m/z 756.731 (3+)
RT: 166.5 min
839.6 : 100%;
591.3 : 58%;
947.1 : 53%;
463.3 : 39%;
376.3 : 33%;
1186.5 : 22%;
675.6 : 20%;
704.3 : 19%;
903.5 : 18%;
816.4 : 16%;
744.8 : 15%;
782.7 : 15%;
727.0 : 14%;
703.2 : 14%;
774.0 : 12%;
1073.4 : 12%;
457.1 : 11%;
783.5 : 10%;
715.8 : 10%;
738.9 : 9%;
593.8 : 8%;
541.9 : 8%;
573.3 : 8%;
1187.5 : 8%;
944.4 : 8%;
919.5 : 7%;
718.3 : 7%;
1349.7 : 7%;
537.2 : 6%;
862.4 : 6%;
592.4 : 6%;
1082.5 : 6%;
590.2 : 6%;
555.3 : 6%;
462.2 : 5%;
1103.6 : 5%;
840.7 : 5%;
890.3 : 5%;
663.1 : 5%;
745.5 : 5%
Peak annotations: 376.3 [y1] | 463.3 [y2] | 591.3 [y3] | 704.3 [y4] | 919.5 [y6] | 1082.5 [y7] | 541.9 [y7^2+] | 663.1 [y9^2+] | 727.0 [y10^2+] | 462.2 [b4] | 590.2 [b5] | 703.2 [b6] | 816.4 [b7] | 944.4 [b8] | 1073.4 [b9] | 537.2 [b9^2+] | 1186.5 [b10] | 593.8 [b10^2+] | 1349.7 [b11] | 675.6 [b11^2+] | 782.7 [b13^2+] | 839.6 [b14^2+] | 903.5 [b15^2+] | 947.1 [b16^2+] | 573.3 [y3-H2O] | 774.0 [b13-H2O^2+] | 592.4 [y3 13C] | 1187.5 [b10 13C]
Ranked matches: {"NM[Oxidation]AEQIIQEIYSQIQSK[TMT6plex]": "very high"}
Formula: C95[13C]4H163N24[15N]O33S
Calculated mass: 2267.1670 Da
Matched intensity: 85%
Bonds covered: 12 of 16
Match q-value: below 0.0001
Measured neutral mass: 2267.171 Da

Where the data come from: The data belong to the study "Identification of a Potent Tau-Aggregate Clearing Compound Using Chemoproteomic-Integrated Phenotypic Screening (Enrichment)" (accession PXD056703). The sample originates from Homo sapiens. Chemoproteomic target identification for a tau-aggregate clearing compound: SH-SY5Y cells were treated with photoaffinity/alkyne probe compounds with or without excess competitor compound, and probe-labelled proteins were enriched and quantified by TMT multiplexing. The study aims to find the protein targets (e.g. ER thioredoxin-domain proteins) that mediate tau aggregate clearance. Sample details: strain: SH-SY5Y; material: cell lysate; extract: streptavidin enrichment of probe-labelled proteins. Digestion protease: trypsin. Instrument: Orbitrap Fusion Lumos (fragmentation by CID). The fragment scans are low resolution (about ±0.5 m/z).